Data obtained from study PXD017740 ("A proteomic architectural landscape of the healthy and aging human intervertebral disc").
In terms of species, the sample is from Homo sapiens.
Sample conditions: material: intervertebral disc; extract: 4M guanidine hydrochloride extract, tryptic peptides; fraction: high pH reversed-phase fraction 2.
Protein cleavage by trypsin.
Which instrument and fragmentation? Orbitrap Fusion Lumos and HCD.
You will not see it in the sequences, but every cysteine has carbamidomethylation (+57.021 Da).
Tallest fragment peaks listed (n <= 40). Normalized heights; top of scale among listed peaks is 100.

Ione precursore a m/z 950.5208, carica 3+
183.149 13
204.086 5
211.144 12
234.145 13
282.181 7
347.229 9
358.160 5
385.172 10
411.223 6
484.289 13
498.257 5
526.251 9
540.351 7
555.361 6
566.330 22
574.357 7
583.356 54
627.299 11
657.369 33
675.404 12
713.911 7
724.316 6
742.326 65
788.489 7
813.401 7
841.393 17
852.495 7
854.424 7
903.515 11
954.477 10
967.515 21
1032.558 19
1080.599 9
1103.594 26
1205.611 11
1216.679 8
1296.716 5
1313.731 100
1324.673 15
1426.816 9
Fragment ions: LP-CO internal (183.149) | LP internal (211.144) | y2 (234.145) | PLA internal (282.181) | y3 (347.229) | DLE internal (358.160) | PTAD internal (385.172) | PLAE internal (411.223) | b4 (484.289) | PTADL internal (498.257) | PLAED internal (526.251) | a5 (555.361) | b5-NH3 (566.330) | y5 (574.357) | b5 (583.356) | PTADLE internal (627.299) | y12++ (657.369) | y6 (675.404) | y13++ (713.911) | y7 (788.489) | b8 (852.495) | y8 (903.515) | b9 (967.515) | y9 (1032.558) | b10 (1080.599) | y10 (1103.594) | y11 (1216.679) | y12-NH3 (1296.716) | y12 (1313.731) | b12 (1324.673) | y13 (1426.816)
Candidate: [+43.0058]-LAQKVPTADLEDVLPLAEDITNILSK
Posterior probability: 0.65
Next best: LAQK[+43.0058]VPTADLEDVLPLAEDITNILSK (prob. 0.20)
Positional isomers that this scan does not fully resolve.
Precursor neutral mass: 2848.541 Da